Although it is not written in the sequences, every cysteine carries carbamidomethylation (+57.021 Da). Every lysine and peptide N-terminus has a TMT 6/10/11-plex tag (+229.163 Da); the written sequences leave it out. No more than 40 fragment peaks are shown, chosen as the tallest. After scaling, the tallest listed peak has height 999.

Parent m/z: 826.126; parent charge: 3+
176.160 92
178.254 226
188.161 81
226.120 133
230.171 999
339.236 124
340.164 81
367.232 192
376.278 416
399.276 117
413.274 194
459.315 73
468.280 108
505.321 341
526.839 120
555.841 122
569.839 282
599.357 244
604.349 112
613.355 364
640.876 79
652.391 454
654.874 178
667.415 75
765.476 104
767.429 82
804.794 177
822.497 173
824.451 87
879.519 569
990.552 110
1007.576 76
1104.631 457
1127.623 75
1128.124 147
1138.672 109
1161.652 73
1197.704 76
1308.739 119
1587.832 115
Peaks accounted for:
226.120: internal-PQ
230.171: tag ion
339.236: a1+
340.164: internal-PQGG
367.232: b1+
376.278: y1+
413.274: b3++
459.315: internal-TK
468.280: b2+
505.321: y2+
569.839: b6++
604.349: b7-H2O++
613.355: b7++
652.391: y3+
765.476: y4+
804.794: precursor-CH4SO+++
822.497: y5+
879.519: y6+
990.552: y7-NH3+
1007.576: y7+
1104.631: y8+
1138.672: b6+
1308.739: b8-CH4SO+
1587.832: y13-CH4SO+
Peptide candidates: {"HTKPSQ[Deamidated]SM[Oxidation]PQGGIFEK": "95%"}
PTMs: deamidation on Q6 and oxidation on M8
Chemical formula: C101[13C]12H181N24[15N]3O32S
Matched intensity: 76%
Cleavages seen: 13 of 15
Protein: Large ribosomal subunit protein uL24 (rplX, Q250M1)
Position in protein: 51-66
Taxon: Desulfitobacterium hafniense
Measured neutral mass: 2475.356 Da

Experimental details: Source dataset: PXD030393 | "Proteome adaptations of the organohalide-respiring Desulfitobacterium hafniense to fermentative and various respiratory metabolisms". Biological source: Desulfitobacterium hafniense DCB-2. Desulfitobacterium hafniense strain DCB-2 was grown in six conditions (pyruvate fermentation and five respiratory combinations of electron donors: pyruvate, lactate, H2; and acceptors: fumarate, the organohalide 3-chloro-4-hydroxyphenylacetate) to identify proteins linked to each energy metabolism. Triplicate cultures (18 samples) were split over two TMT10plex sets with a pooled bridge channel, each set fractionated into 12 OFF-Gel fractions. Experimental condition: strain: DCB-2; material: cells; extract: OFF-Gel peptide fraction; fraction: 09. Protease: trypsin. Fragmentation by HCD; spectra measured on Orbitrap Fusion Lumos.